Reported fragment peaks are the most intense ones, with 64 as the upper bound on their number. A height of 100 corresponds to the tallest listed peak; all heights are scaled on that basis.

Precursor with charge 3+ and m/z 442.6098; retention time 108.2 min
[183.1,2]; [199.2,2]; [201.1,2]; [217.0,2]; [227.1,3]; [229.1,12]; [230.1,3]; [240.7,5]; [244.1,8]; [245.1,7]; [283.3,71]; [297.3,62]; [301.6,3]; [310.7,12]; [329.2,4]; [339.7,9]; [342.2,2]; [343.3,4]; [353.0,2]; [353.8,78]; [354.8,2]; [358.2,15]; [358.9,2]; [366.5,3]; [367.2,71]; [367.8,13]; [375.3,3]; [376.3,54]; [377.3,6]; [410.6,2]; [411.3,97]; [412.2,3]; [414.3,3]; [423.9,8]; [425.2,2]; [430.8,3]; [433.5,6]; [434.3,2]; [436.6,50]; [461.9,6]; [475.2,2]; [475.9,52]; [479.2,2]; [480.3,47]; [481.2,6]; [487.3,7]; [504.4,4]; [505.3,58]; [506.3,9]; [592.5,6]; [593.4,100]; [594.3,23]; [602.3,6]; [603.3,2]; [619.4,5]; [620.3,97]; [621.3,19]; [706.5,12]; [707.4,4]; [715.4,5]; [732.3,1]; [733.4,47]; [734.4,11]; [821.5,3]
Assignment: (+229.16)-HLIEDLK(+229.16) (prob. 60%); else none of these (prob. 40%)
Peak assignments: b2++ at 240.7; b3++ at 297.3; y1-H2O or y4-H2O++ at 358.2; b1 or y4++ at 367.2; y1 at 376.3; y1 isotope at 377.3; y5++ at 423.9; prec-H2O+++ at 436.6; b6++ at 475.9; b2 or y6++ at 480.3; b3 at 593.4; b3 isotope at 594.3; y4-H2O at 715.4; y4 at 733.4; y4 isotope at 734.4

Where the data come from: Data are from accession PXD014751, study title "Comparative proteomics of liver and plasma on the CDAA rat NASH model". Source species: Rattus norvegicus. Conditions of this sample: strain: Han Wistar (RjHan:WI); time: 12 weeks on diet; diet: CDAA and CSAA animals mixed in one TMT plex. Protease used: trypsin. The peptide ions were fragmented by CID; the mass spectrometer was Orbitrap Fusion Lumos. Low-resolution MS/MS; allow 0.5 m/z on fragment masses.